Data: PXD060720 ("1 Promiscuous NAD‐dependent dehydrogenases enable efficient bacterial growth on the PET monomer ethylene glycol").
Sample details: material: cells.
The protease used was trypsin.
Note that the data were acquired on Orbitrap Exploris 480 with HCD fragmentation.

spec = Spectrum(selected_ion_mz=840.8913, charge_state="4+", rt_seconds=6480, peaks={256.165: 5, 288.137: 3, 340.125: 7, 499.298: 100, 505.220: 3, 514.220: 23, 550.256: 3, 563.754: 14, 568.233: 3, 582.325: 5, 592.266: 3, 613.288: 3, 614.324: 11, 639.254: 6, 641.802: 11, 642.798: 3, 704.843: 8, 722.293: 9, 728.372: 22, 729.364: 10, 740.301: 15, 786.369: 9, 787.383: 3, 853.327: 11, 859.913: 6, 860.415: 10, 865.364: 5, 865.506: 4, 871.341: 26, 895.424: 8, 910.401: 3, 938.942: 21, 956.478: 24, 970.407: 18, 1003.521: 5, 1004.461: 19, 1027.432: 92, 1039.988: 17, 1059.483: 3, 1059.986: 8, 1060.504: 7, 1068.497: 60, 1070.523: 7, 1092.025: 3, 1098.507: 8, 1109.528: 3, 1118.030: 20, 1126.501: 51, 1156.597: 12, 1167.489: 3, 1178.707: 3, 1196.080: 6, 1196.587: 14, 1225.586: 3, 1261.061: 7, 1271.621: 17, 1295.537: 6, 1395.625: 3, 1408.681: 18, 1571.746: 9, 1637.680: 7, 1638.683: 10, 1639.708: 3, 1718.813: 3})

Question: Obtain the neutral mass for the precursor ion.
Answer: First m/z − 1.00728, then × 4: 3359.536 Da.

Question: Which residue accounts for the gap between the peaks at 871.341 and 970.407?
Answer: A difference of 99.066 is observed; it matches valine (V), residue mass 99.068.

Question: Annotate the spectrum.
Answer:
256.17 int. VGV
288.14 int. MVG
340.13 b3
499.30 y4
505.22 b10-18^2
514.22 b10^2
563.75 b11^2
613.29 b12^2
614.32 y5
639.25 b6
641.80 b13^2
704.84 y12^2
722.29 b7-18
728.37 y6
740.30 b7
853.33 b8-18
859.91 y14^2
860.42 y14^2 isotope
871.34 b8
938.94 y16^2
956.48 y8
970.41 b9
1004.46 y17^2
1027.43 b10
1039.99 y18^2
1059.48 y19-18^2
1059.99 y19-17^2
1068.50 y19^2
1098.51 a11
1109.53 y20-17^2
1118.03 y20^2
1126.50 b11
1156.60 y10
1196.08 y22^2
1196.59 y22^2 isotope
1271.62 y11
1408.68 y12
1571.75 y13
1718.81 y14

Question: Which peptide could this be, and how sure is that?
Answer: DSHPMATMVGVVGAMSAFYHDSIDINDPVQR
Certainty: high, 99%

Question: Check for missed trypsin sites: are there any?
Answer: None were missed.